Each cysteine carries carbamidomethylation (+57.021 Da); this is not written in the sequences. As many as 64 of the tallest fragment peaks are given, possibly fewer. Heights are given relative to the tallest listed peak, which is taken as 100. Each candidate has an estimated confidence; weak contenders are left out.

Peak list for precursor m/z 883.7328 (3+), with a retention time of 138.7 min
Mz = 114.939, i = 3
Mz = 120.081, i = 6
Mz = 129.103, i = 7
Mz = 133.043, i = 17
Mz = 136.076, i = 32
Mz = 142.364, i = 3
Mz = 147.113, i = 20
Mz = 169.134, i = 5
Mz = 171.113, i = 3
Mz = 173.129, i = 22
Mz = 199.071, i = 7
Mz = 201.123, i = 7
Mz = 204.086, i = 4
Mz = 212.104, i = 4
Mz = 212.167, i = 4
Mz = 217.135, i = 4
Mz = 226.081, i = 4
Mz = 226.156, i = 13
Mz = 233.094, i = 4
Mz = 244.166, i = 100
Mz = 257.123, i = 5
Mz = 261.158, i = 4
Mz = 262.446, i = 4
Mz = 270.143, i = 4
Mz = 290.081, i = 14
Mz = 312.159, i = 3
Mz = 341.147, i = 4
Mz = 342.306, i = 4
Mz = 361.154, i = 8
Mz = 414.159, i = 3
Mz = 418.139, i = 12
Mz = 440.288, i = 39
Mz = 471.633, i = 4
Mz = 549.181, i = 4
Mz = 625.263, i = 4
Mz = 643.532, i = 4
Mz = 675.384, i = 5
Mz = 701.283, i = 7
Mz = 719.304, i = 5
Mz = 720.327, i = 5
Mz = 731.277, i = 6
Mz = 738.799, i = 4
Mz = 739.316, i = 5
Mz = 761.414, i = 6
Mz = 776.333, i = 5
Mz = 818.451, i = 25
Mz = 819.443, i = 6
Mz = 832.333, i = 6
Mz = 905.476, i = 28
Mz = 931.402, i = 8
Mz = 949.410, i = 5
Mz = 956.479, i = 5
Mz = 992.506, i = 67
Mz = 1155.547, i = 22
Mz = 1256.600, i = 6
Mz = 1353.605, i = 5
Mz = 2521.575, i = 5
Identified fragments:
* 147.113 = y1 +K
* 244.166 = y2 +P
* 440.288 = y4 +PV
* 761.414 = y7 +SSF
* 818.451 = y8 +G
* 905.476 = y9 +S
* 992.506 = y10 +S
* 1256.600 = y12 +TY
* 201.123 = b2 +SL
* 361.154 = b3 +C
* 719.304 = b6 +EQT
* 949.410 = b8 +MV
* 129.103 = y1-H2O
* 226.156 = y2-H2O
* 701.283 = b6-H2O
* 832.333 = b7-H2O
* 931.402 = b8-H2O
* 173.129 = a2
* 233.094 = int. TM
* 290.081 = int. CE
* 418.139 = int. CEQ
* 120.081 = imm(F)
* 133.043 = imm(C(cam))
* 136.076 = imm(Y)
Call: SLCEQTMVNSENTYSSGSSFPVPK
Conf.: 0.99
Calculated mass: 2648.1734 Da
Explained intensity: 74%
Protein match: Desmoglein-2 (DSG2, Q14126)
Protein positions: 869-892
Precursor neutral mass: 2648.177 Da
Order taken from the database: S1-L2, E4-T6, M7-V8, N9-N12, T13-Y14, S18-F20, P21-V22

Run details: The biological source of the sample is Homo sapiens. The sample: material: colorectal tissue, microdissected cells (FFPE); clinical group: adenoma. Frag. method: HCD.